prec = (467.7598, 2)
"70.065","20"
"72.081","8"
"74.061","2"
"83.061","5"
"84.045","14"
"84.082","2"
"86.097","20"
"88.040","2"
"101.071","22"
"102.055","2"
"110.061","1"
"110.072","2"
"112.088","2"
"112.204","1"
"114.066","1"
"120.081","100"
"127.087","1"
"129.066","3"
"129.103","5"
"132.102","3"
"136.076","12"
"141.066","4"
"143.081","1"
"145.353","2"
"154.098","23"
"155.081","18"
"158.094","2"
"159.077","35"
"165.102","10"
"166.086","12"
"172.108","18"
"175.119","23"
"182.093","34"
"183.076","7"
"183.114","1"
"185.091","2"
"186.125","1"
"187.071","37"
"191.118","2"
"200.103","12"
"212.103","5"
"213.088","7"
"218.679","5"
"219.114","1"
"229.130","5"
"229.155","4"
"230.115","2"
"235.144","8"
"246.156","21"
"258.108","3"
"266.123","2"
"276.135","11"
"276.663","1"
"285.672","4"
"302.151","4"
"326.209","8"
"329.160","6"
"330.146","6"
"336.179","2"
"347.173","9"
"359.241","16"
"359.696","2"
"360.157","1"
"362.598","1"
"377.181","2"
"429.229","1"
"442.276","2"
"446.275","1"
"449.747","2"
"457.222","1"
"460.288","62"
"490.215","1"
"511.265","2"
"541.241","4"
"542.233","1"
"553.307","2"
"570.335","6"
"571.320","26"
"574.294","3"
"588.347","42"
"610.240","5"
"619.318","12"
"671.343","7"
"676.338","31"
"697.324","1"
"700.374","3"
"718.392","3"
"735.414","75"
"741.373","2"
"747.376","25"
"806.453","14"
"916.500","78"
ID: QAFQTIAR
Estimated confidence: almost certain, 99%
Lower-ranked matches: none close
Molecular formula: C41H67N13O12 | Mass error: +2.0 ppm | Matched intensity: 57% | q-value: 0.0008 | From protein: Ras-related protein Rab-7a (RAB7A, P51149) | Position in protein: 164-171 | Taxon: Homo sapiens | Precursor neutral mass: 933.505 Da
Ion assignments:
immonium T: 74.061
immonium Q-NH3: 84.045
immonium L/I: 86.097
a1: 101.071
immonium R-NH3: 112.088
immonium F: 120.081
y1-NH3: 158.094
a2: 172.108
y1: 175.119
b2-H2O: 182.093
b2-NH3: 183.076
internal-AF-CO: 191.118
b2: 200.103
internal-QT-H2O: 212.103
internal-AF: 219.114
y2-NH3: 229.130
internal-QT: 230.115
y2: 246.156
internal-FQ: 276.135
y5-H2O 2+: 285.672
b3-H2O: 329.160
b3-NH3: 330.146
b3: 347.173
y3: 359.241
y6-NH3 2+: 359.696
internal-FQT: 377.181
y4-H2O: 442.276
b4-H2O: 457.222
y4: 460.288
y5-H2O: 570.335
y5-NH3: 571.320
y5: 588.347
y6-NH3: 718.392
y6: 735.414
y7: 806.453
Likely interfering peptide: DAAGPREAF/2 at m/z 467.23, with y1 166.086, b2 187.071, b3 258.108, y5 619.318, y6 676.338, b7 697.324, y7 747.376

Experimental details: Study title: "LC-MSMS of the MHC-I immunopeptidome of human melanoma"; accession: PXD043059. Species: Homo sapiens. The peptides went into the measurement without being digested by a protease. Data were collected on orbitrap.